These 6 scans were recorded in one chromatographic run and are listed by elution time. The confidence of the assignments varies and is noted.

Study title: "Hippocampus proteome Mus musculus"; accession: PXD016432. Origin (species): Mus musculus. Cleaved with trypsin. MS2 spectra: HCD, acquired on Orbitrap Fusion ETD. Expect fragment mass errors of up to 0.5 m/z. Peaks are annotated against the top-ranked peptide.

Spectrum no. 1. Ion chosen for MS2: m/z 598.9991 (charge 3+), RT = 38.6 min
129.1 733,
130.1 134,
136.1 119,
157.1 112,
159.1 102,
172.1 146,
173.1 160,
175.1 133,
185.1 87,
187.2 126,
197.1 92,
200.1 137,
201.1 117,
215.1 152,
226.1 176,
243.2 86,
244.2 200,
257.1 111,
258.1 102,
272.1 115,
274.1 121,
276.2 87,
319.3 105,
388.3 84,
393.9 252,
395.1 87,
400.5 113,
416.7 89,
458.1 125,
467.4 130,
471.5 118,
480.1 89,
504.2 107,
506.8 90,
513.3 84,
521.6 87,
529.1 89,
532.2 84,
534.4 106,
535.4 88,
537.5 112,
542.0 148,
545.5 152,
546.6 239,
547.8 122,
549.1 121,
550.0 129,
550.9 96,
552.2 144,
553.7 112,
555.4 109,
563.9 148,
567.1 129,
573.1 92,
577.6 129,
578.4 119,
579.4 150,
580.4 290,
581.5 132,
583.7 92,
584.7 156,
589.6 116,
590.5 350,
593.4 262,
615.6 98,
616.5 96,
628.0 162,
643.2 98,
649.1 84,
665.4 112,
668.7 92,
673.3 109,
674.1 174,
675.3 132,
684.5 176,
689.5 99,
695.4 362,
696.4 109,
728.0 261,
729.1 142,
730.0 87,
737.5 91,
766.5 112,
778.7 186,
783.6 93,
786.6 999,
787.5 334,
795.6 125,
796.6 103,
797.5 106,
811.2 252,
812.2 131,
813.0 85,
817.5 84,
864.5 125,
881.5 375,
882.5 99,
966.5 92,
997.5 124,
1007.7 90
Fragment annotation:
- y(1) +R, 175.1
- y(5), 590.5
- y(6) +V, 689.5
- y(7) +P, 786.6
- y(8)++ +K, 458.1
- b(1) +[Carbamyl]-R, 200.1
- b(4) +APV, 467.4
- b(5) +I, 580.4
- b(6) +D, 695.4
- b(7) +A, 766.5
- b(8) +D, 881.5
- b(15)++, 811.2
- y(1)-H2O, 157.1
- a(2), 243.2
- b(5) 13C, 581.5
- b(6) 13C, 696.4
- y(7) 13C, 787.5
- b(8) 13C, 882.5
Interpretation: [Carbamyl]-RAPVIDADKPVSSQLR (moderate, 80%)

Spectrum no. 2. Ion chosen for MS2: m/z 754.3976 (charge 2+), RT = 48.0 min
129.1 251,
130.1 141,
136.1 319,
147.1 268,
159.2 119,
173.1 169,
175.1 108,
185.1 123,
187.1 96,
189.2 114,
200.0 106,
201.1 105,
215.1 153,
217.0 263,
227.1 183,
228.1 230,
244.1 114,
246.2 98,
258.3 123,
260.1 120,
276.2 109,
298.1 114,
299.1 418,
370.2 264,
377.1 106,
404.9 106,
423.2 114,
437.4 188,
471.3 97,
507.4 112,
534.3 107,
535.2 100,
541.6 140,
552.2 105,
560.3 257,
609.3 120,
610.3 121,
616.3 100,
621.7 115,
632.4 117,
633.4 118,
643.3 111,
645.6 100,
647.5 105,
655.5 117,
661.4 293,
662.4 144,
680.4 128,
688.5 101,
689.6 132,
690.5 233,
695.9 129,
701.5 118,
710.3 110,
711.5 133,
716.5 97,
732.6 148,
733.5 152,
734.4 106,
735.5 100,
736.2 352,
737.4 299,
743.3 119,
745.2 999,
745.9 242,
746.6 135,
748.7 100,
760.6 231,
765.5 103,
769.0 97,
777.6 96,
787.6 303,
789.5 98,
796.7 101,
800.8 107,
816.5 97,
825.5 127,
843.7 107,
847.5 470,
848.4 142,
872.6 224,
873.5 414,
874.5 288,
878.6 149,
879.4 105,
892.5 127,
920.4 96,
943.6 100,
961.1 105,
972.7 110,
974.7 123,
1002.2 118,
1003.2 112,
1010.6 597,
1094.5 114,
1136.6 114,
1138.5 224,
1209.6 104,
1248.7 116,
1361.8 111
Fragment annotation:
- y(1) +R, 175.1
- y(2) +A, 246.2
- y(6), 560.3
- y(8) +VT, 760.6
- y(9) +S, 847.5
- y(10) +Y, 1010.6
- y(11) +Q, 1138.5
- y(12) +A, 1209.6
- b(2) +[Carbamyl]-IA, 228.1
- b(3) +A, 299.1
- b(4) +A, 370.2
- a(1), 129.1
- a(6), 633.4
- b(6)-H2O or y(7)-H2O, 643.3
- b(6) or y(7), 661.4
- prec-H2O++, 745.2
- imm(Y), 136.1
- y(9) 13C, 848.4
Interpretation: [Carbamyl]-IAAAQYSVTGSAVAR (moderate, 75%)

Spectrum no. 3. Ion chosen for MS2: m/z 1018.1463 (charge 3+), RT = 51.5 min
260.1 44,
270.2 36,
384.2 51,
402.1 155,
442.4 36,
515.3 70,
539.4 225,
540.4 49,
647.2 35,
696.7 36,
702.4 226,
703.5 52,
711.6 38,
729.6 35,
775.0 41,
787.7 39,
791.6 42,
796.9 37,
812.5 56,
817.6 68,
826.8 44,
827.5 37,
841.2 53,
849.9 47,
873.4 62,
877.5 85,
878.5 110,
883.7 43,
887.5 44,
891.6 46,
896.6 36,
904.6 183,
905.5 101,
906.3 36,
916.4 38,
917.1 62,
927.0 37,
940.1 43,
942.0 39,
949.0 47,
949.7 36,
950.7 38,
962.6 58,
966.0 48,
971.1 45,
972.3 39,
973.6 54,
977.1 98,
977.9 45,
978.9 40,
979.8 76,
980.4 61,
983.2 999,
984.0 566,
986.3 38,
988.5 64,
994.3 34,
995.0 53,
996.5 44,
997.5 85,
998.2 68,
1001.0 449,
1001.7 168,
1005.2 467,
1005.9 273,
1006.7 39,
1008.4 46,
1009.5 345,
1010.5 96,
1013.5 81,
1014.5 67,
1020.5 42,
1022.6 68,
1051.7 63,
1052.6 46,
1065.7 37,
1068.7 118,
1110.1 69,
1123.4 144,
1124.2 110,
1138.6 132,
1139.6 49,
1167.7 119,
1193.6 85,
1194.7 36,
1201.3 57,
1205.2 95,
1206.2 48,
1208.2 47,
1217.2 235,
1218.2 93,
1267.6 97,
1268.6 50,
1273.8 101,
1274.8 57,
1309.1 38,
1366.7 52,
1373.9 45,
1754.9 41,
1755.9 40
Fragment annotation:
- y(4), 442.4
- y(5) +P, 539.4
- y(5)++, 270.2
- y(6) +Y, 702.4
- y(7) +D, 817.6
- y(8) +S, 904.6
- y(9) +F, 1051.7
- y(10) +S, 1138.6
- y(11) +E, 1267.6
- y(12) +V, 1366.7
- y(15) +PMC[Carbamidomethyl], 1754.9
- y(16)++ +K, 942.0
- y(19)++ +VPG, 1068.7
- b(3) +SGD, 260.1
- b(5) +AA, 402.1
- b(6) +I, 515.3
- b(19)++, 1001.0
- y(27)-H2O+++, 983.2
- b(5)-H2O, 384.2
- y(5) 13C, 540.4
- y(6) 13C, 703.5
- y(8) 13C, 905.5
- y(9) 13C, 1052.6
- y(10) 13C, 1139.6
- y(11) 13C, 1268.6
- y(15) 13C, 1755.9
Interpretation: SGDAAIVDM[Carbamidomethyl]VPGKPMC[Carbamidomethyl]VESFSDYPPLGR (high, 85%)
Calculated mass: 3051.4140 Da
Explained intensity: 37%
Cleavages seen: 15 of 27
Species: Mus musculus
Stretches of unproven order: S1-D3, V7-M9, V10-G12, P14-C16, P25-R28

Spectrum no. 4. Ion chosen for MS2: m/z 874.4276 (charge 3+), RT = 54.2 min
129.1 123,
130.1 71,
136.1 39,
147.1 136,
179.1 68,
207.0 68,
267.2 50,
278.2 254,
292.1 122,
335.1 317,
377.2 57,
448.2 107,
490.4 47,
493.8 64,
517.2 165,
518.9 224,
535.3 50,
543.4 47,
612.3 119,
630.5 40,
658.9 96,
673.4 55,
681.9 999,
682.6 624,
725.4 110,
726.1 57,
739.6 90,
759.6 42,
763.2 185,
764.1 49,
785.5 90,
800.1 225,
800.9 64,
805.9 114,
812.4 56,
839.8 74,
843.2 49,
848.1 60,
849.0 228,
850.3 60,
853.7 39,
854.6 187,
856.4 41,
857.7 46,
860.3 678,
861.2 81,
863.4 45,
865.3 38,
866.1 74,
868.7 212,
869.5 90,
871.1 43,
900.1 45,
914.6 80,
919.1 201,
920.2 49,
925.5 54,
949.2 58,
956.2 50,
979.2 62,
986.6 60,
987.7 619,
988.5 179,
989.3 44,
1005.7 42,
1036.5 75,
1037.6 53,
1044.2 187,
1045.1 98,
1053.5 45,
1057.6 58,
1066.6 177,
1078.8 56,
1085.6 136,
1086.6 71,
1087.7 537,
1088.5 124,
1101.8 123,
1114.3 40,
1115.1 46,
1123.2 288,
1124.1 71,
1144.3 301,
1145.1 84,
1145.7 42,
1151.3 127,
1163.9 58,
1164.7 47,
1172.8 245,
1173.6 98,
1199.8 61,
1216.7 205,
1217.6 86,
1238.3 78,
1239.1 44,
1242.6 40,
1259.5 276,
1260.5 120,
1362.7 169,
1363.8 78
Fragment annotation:
- y(1) +K, 147.1
- y(2) +M, 278.2
- y(3) +V, 377.2
- y(4) +L, 490.4
- y(8), 1036.5
- y(8)++, 518.9
- y(11) +PND, 1362.7
- y(11)++, 681.9
- y(12)++ +D, 739.6
- y(14)++ +TE, 854.6
- y(15)++ +E, 919.1
- y(16)++ +H, 987.7
- y(16)+++, 658.9
- y(17)++ +I, 1044.2
- y(18)++ +S, 1087.7
- y(18)+++, 725.4
- y(19)++ +L, 1144.3
- y(19)+++, 763.2
- y(20)+++ +Q, 805.9
- b(1) +[Carbamyl]-Y, 207.0
- b(2) +Q, 335.1
- b(3) +L, 448.2
- b(4) +S, 535.3
- b(6) +IH, 785.5
- b(10), 1259.5
- b(14)++, 850.3
- b(17)++ +RYL, 1066.6
- b(18)++ +L, 1123.2
- b(19)++ +V, 1172.8
- y(1)-H2O, 129.1
- b(4)-H2O, 517.2
- a(1), 179.1
- prec-H2O+++, 868.7
- imm(Y), 136.1
- y(8) 13C, 1037.6
- b(10) 13C, 1260.5
- y(11) 13C, 1363.8
Interpretation: [Carbamyl]-YQLSIHETEDPNDNRYLLVMK (moderate, 80%)

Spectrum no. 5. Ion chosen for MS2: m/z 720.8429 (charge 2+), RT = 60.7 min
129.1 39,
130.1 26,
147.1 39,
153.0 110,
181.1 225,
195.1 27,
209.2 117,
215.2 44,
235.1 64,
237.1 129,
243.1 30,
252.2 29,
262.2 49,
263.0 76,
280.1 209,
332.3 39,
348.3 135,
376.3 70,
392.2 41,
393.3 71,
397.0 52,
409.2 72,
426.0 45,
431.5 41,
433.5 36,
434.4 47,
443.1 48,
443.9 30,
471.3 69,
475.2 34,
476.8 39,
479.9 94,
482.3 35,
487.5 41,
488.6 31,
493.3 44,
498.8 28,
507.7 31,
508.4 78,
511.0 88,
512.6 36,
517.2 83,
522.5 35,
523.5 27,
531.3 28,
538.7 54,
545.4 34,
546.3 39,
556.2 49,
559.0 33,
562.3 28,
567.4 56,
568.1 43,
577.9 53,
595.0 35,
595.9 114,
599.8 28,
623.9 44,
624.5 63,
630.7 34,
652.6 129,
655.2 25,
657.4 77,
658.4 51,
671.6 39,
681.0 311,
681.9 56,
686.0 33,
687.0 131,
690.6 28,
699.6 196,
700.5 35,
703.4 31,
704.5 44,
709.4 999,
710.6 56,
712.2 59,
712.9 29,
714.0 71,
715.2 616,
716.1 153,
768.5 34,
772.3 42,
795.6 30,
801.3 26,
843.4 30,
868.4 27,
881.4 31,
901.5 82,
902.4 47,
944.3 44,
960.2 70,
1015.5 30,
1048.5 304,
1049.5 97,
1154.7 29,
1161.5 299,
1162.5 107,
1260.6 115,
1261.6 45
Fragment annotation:
- y(1) +K, 147.1
- y(3) +FD, 409.2
- y(5) +TF, 657.4
- y(6) +D, 772.3
- y(7) +E, 901.5
- y(8) +F, 1048.5
- y(9) +L, 1161.5
- y(10) +V, 1260.6
- b(1) +[Carbamyl]-H, 181.1
- b(2) +V, 280.1
- b(3) +L, 393.3
- y(1)-H2O, 129.1
- y(3)-NH3, 392.2
- a(1), 153.0
- a(2), 252.2
- y(7) 13C, 902.4
- y(8) 13C, 1049.5
- y(9) 13C, 1162.5
- y(10) 13C, 1261.6
Interpretation: [Carbamyl]-HVLFEDTFFDK (high, 90%)
Calculated mass: 1439.6721 Da
Explained intensity: 25%
Cleavages seen: 8 of 10
Species: Mus musculus
Stretches of unproven order: T7-F8, F9-D10

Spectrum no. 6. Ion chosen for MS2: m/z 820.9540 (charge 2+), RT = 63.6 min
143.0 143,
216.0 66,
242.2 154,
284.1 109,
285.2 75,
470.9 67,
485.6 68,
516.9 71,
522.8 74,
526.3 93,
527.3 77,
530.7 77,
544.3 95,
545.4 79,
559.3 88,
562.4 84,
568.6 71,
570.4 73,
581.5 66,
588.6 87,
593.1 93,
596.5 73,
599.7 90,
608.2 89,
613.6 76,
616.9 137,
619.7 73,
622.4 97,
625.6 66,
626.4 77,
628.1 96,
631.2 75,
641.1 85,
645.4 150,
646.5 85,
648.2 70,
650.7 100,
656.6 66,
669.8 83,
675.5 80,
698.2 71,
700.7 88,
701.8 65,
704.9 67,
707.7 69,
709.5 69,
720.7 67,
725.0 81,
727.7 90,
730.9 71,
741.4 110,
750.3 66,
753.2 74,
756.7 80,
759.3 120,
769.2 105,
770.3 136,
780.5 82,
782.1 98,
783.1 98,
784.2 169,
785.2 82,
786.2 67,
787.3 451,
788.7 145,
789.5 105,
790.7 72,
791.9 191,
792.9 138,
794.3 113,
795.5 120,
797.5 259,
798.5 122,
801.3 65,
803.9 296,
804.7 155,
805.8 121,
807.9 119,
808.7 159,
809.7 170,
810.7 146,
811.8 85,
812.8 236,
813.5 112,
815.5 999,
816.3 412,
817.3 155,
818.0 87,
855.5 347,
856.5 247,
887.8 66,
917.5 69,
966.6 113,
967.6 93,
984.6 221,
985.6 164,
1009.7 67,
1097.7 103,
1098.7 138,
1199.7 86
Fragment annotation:
- y(2) +HK, 284.1
- y(5) +TLF, 645.4
- y(7) +PL, 855.5
- y(8) +E, 984.6
- y(9) +I, 1097.7
- b(1) +[Carbamyl]-V, 143.0
- b(2) +V, 242.2
- y(8)-H2O, 966.6
- y(4)-H2O or b(5)-H2O, 526.3
- b(5) or y(4), 544.3
- y(7) 13C, 856.5
- y(8) 13C, 985.6
Interpretation: [Carbamyl]-VVSNTIEPLTLFHK (high, 85%)
Calculated mass: 1639.8934 Da
Explained intensity: 16%
Cleavages seen: 7 of 13
Species: Mus musculus
Stretches of unproven order: S3-T5, P8-L9, T10-F12, H13-K14